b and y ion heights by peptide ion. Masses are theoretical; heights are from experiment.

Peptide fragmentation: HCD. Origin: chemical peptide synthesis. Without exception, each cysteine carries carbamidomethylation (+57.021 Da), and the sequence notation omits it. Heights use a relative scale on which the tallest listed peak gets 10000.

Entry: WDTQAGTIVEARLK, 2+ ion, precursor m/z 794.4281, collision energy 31
147.11; 2500 = y1
260.20; 700 = y2
302.11; 3000 = b2
403.16; 1899 = b3
416.30; 700 = y3
487.34; 3101 = y4
531.22; 1000 = b4
602.26; 1500 = b5
616.38; 2400 = y5
643.88; 3701 = y12(2+)
701.39; 1300 = y13(2+)
715.45; 4600 = y6
828.53; 2600 = y7
929.58; 2300 = y8
986.60; 10000 = y9
1057.64; 8398 = y10
1185.69; 2300 = y11
1286.74; 1500 = y12

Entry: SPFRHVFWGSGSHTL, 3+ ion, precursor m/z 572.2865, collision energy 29
132.10; 2700 = y1
185.09; 800 = b2
233.15; 1600 = y2
313.16; 3401 = b5(2+)
362.70; 10000 = b6(2+)
370.21; 2400 = y3
436.23; 8301 = b7(2+)
457.24; 500 = y4
488.26; 1000 = b4
514.26; 1300 = y5
529.27; 3799 = b8(2+)
557.78; 3401 = b9(2+)
601.29; 2200 = y6
625.32; 9502 = b5
629.81; 400 = b11(2+)
658.32; 8398 = y7
673.33; 1899 = b12(2+)
692.35; 400 = y12(2+)
724.39; 5801 = b6
741.85; 900 = b13(2+)
765.88; 1300 = y13(2+)
814.41; 600 = y14(2+)
844.39; 6499 = y8
871.46; 4700 = b7
991.46; 2300 = y9
1057.54; 500 = b8

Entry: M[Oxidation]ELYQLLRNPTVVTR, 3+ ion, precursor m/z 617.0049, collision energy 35
175.12; 1200 = y1
276.17; 300 = y2
277.09; 2300 = b2
336.71; 300 = y6(2+)
375.24; 500 = y3
390.17; 2200 = b3
471.78; 1000 = y8(2+)
474.30; 700 = y4
528.32; 1700 = y9(2+)
575.35; 500 = y5
584.86; 2700 = y10(2+)
648.89; 4500 = y11(2+)
672.40; 1400 = y6
730.42; 10000 = y12(2+)
786.45; 800 = y7
786.96; 6401 = y13(2+)
851.49; 1899 = y14(2+)

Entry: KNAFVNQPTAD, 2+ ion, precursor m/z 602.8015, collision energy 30
134.04; 1000 = y1
205.08; 3201 = y2
243.15; 400 = b2
280.66; 100 = b5(2+)
306.13; 800 = y3
314.18; 900 = b3
337.68; 1000 = b6(2+)
401.71; 1700 = b7(2+)
403.18; 10000 = y4
450.24; 100 = b8(2+)
461.25; 1801 = b4
500.76; 1100 = b9(2+)
531.24; 600 = y5
536.28; 300 = b10(2+)
560.32; 3501 = b5
645.28; 500 = y6
674.36; 1801 = b6
744.35; 200 = y7
802.42; 7002 = b7
1000.52; 1400 = b9
1071.56; 200 = b10

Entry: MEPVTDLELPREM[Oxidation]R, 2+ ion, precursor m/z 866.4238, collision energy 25
175.12; 700 = y1
261.09; 400 = b2
322.15; 2300 = y2
451.20; 300 = y3
457.21; 200 = b4
530.28; 7100 = y8(2+)
558.26; 300 = b5
607.30; 200 = y4
638.32; 200 = y10(2+)
673.29; 400 = b6
736.38; 10000 = y12(2+)
786.37; 300 = b7
817.43; 1300 = y6
915.41; 900 = b8
1028.50; 400 = b9
1059.56; 800 = y8
1275.64; 200 = y10
1410.69; 2000 = b12
1557.73; 200 = b13

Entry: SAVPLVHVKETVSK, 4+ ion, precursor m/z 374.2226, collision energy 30
147.11; 6299 = y1
159.08; 6201 = b2
234.14; 5698 = y2
258.14; 1100 = b3
282.16; 200 = y5(2+)
333.21; 800 = y3
346.20; 600 = y6(2+)
355.20; 300 = b4
395.74; 600 = y7(2+)
402.24; 700 = b8(2+)
412.92; 10000 = y11(3+)
434.26; 1899 = y4
464.27; 7202 = y8(2+)
513.80; 5298 = y9(2+)
563.30; 3601 = y5
570.34; 5801 = y10(2+)
618.87; 6201 = y11(2+)
691.40; 4900 = y6
790.47; 3301 = y7
803.48; 400 = b8
927.53; 2400 = y8
1026.59; 800 = y9
1139.68; 400 = y10

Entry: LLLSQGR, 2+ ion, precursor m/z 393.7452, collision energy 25
227.18; 2900 = b2
232.14; 200 = y2
280.66; 400 = y5(2+)
337.20; 100 = y6(2+)
340.26; 100 = b3
360.20; 400 = y3
447.23; 3201 = y4
560.32; 10000 = y5
673.40; 1400 = y6

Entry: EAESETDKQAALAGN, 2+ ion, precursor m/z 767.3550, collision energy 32
133.06; 7798 = y1
190.08; 4299 = y2
201.09; 8501 = b2
261.12; 7402 = y3
330.13; 3999 = b3
374.20; 3000 = y4
417.16; 1700 = b4
509.72; 2900 = b9(2+)
545.24; 6699 = b10(2+)
546.20; 1500 = b5
580.76; 5400 = b11(2+)
637.30; 800 = b12(2+)
647.25; 900 = b6
762.28; 1700 = b7
772.43; 800 = y8
887.46; 800 = y9
890.37; 1899 = b8
988.51; 1700 = y10
1018.43; 2500 = b9
1089.47; 3601 = b10
1117.55; 600 = y11
1160.51; 10000 = b11
1204.58; 1400 = y12
1273.59; 2200 = b12
1333.62; 400 = y13

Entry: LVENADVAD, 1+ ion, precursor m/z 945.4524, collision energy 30
205.08; 1100 = y2
213.16; 7300 = b2
342.20; 3501 = b3
456.25; 3000 = b4
527.28; 7100 = b5
642.31; 10000 = b6
741.38; 2800 = b7